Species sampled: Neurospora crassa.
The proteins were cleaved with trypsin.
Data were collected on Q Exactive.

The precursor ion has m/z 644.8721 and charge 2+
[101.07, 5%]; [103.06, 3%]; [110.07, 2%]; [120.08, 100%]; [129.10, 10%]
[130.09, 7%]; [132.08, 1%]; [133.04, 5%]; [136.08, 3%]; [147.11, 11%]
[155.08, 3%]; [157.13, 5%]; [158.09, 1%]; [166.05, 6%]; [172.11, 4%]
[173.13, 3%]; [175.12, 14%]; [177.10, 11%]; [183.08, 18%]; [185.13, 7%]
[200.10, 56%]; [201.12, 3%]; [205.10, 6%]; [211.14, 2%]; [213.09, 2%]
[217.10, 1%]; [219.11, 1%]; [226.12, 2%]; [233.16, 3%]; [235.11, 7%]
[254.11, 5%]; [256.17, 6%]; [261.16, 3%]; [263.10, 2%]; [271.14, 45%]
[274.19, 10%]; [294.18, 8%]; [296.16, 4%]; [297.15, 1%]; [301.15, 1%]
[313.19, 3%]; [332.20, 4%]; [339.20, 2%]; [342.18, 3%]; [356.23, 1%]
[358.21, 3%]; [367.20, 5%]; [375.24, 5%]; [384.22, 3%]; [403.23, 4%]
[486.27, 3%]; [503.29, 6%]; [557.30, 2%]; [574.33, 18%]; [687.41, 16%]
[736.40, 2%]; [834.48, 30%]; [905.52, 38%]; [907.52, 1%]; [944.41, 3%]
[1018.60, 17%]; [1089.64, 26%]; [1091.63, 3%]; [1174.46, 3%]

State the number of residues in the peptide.
A total of 12 residues.

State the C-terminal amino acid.
That is arginine (R).

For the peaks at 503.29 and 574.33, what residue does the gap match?
The interval measures 71.04 and matches alanine (A), residue mass 71.04.

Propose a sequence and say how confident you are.
1. AQALAFLAQTVR (99%)

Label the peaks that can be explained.
175.12 y1; 274.19 y2; 375.24 y3; 503.29 y4; 574.33 y5; 687.41 y6; 834.48 y7; 905.52 y8; 1018.60 y9; 1089.64 y10; 200.10 b2; 271.14 b3; 384.22 b4; 158.09 y1-17; 358.21 y3-17; 486.27 y4-17; 557.30 y5-17; 183.08 b2-17; 254.11 b3-17; 367.20 b4-17; 172.11 a2; 356.23 a4; 157.13 int. AL-28; 173.13 int. TV-28; 185.13 int. AL; 201.12 int. TV; 219.11 int. AF; 233.16 int. FL-28; 256.17 int. ALA; 261.16 int. FL; 301.15 int. AQT; 313.19 int. QAL; 332.20 int. LAF; 403.23 int. ALAF; 101.07 imm(Q); 120.08 imm(F)

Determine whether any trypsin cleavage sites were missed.
No missed cleavages.

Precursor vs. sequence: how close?
From the calculated m/z, 644.8722, an error of -0.2 ppm follows.